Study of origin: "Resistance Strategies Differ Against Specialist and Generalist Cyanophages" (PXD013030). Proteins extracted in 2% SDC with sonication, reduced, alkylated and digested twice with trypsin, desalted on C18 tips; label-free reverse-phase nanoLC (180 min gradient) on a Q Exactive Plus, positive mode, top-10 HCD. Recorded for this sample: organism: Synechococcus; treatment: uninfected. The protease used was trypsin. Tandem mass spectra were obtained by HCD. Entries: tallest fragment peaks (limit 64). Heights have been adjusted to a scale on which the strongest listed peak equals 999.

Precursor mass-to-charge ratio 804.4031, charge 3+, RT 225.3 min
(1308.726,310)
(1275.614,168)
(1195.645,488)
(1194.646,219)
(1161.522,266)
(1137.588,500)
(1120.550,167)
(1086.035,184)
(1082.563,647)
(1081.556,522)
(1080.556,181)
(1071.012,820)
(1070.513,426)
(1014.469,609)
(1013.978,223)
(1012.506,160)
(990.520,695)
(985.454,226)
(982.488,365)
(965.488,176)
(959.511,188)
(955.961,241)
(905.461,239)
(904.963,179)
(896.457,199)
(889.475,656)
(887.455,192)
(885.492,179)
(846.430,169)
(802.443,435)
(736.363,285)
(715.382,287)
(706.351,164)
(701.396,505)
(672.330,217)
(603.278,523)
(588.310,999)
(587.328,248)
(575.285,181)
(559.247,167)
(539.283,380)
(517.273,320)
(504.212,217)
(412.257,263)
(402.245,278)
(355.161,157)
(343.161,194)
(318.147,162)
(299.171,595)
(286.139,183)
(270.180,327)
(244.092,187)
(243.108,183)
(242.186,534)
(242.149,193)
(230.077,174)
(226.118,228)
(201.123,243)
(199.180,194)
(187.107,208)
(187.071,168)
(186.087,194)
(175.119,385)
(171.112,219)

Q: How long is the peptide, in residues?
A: Residues: 22.

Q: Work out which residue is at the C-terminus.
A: Residue: arginine (R).

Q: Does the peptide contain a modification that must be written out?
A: Affirmative: oxidation on M5.

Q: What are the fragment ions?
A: y1 +R = 175.119 | y3 +NL = 402.245 | y4 +D = 517.273 | y5 +A = 588.310 | y6 +L = 701.396 | y7 +T = 802.443 | y8 +S = 889.475 | y9 +T = 990.520 | y10 +F = 1137.588 | y16²⁺ = 904.963 | b2 +GE = 187.071 | b3 +V = 286.139 | b5 +AM(+15.99) = 504.212 | b6 +V = 603.278 | b11 = 1161.522 | b6-CH4SO = 539.283 | a6 = 575.285 | VAM(+15.99) internal = 318.147 | DNL internal = 343.161 | PQE internal = 355.161 | PQEGF internal = 559.247 | PQEGFL internal = 672.330 | y16²⁺ M+1 = 905.461

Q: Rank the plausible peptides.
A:
  GEVAM(+15.99)VPQEGFLFTSTLADNLR, probability 0.99

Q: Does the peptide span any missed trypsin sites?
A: No.

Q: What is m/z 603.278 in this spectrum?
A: The peak at m/z 603.278 comes from b6, that is, the first 6 residues (GEVAMV), charge 1+.

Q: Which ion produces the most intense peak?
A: m/z 588.310 corresponds to y5, i.e. the last 5 residues (ADNLR), charge 1+.

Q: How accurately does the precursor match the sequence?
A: A theoretical m/z of 804.4019 puts the error at +1.5 ppm.